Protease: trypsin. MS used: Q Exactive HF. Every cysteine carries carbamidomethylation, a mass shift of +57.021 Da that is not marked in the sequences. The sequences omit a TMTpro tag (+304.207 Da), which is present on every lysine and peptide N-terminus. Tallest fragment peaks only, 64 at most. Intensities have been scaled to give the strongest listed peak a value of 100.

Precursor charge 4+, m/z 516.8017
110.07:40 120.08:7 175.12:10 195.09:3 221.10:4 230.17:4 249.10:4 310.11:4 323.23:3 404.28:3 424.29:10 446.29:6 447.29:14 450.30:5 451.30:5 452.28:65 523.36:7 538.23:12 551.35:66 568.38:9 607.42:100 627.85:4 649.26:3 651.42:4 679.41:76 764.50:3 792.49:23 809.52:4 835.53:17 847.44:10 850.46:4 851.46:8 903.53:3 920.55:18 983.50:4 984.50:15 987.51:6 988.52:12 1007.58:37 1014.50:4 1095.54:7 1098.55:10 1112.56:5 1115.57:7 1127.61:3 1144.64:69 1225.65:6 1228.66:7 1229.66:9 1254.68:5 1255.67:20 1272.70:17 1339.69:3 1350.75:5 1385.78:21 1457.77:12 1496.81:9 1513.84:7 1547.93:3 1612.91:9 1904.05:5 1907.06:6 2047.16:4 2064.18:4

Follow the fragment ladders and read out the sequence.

For the precursor at m/z 516.8017 in charge state 4+, the neutral mass is 2063.178 Da.

y ions: C-terminus first, starting mass water plus a proton (19.018):
y1 175.12: +156.10 = R
y2 607.42: +432.30 = K(+304.21)
y4 835.53: +228.11 = perhaps D + L/I, or E + V, or M + P (order unknown)
y6 1007.58: +172.05 = perhaps D + G (order unknown)
y7 1144.64: +137.06 = H
y8 1272.70: +128.06 = Q
y9 1385.78: +113.08 = L/I
y10 1513.84: +128.06 = Q
y11 1612.91: +99.07 = V
Beyond the last y ion, up to the whole peptide (MH+): 451.27 = F with the terminal +304.21

b-ion series, N-terminus onward, starting at 1.007 (a proton):
b1 452.28: +451.27 = F with the terminal +304.21
b2 551.35: +99.07 = V
b3 679.41: +128.06 = Q
b4 792.49: +113.08 = L/I
b5 920.55: +128.06 = Q
b 1229.66: +309.11 = a stretch of undetermined residues
b 1457.77: +228.11 = perhaps D + L/I, or E + V, or M + P (order unknown)
Last b ion to MH+ minus water: 588.40 = perhaps K(+304.21) + R (order unknown)

Putting the steps together: FVQLQH[172.05][228.11]KR. This is not a full sequence. L is written for L/I.

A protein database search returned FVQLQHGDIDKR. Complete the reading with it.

172.05 Da is GD, whose residues add up to 172.048.
228.11 Da is ID, whose residues add up to 228.111.
Peptide mass: 2063.177 Da (calculated).

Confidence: secure, 99%
Assignments: y2 (607.42), b3 (679.41), y7 (1144.64), b2 (551.35), b1 (452.28), imm H (110.07), y6 (1007.58), b4 (792.49), y9 (1385.78), y8-NH3 (1255.67), b5 (920.55), y8 (1272.70), y4 (835.53), b10 (1457.77), y1 (175.12), a1 (424.29), b8 (1229.66), y10-NH3 (1496.81), y11 (1612.91), y10 (1513.84), imm F (120.08), a2 (523.36), y8-H2O (1254.68), a3 (651.42), y8-H2O++ (627.85), parent (2064.18), int. HGD (310.11), a4 (764.50), y7-NH3 (1127.61), b5-NH3 (903.53), int. HG (195.09)